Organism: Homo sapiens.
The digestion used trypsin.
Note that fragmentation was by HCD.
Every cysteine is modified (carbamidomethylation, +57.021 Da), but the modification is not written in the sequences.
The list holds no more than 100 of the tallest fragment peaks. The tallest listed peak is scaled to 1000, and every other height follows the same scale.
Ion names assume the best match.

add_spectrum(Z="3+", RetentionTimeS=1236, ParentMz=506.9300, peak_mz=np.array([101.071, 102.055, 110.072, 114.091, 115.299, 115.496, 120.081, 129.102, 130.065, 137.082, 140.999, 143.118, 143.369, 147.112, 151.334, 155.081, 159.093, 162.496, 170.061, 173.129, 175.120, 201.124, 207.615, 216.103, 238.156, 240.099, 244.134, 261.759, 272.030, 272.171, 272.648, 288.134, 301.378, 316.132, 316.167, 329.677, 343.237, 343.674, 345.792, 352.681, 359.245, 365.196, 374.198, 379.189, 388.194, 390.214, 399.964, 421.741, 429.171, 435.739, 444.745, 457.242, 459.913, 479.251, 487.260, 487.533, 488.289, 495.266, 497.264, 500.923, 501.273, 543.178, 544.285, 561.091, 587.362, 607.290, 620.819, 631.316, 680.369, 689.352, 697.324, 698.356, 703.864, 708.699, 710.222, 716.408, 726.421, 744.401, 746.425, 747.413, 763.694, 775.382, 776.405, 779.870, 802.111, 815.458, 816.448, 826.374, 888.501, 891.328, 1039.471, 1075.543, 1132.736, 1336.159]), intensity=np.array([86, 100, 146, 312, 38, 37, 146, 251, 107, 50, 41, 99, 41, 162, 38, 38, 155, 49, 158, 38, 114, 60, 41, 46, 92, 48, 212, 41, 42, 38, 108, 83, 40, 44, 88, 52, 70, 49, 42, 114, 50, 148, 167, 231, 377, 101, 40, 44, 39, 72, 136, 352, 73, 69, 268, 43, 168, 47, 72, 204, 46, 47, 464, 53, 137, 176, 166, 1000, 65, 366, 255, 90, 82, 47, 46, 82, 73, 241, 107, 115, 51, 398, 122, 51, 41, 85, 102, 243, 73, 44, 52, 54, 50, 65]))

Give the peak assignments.
101.071 -> imm. Q; 110.072 -> imm. H; 114.091 -> a1; 155.081 -> internal GP; 173.129 -> internal LS-CO; 175.120 -> y1; 201.124 -> internal LS; 244.134 -> y4^2; 272.648 -> y5^2; 316.167 -> y6^2; 343.674 -> b6-H2O^2; 352.681 -> b6^2; 379.189 -> b7-H2O^2; 388.194 -> b7^2; 390.214 -> y3; 435.739 -> b8-H2O^2; 444.745 -> b8^2; 479.251 -> b9-H2O^2; 487.260 -> y4; 500.923 -> prec-H2O^3; 544.285 -> y5; 607.290 -> b5; 620.819 -> y12^2; 631.316 -> y6; 689.352 -> y13^2; 744.401 -> y7; 775.382 -> b7

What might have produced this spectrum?
(+42.01)-VHRDGPALSGPQSR, 0.99

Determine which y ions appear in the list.
y1, y3, y4, y5, y6, y7, y12 and y13.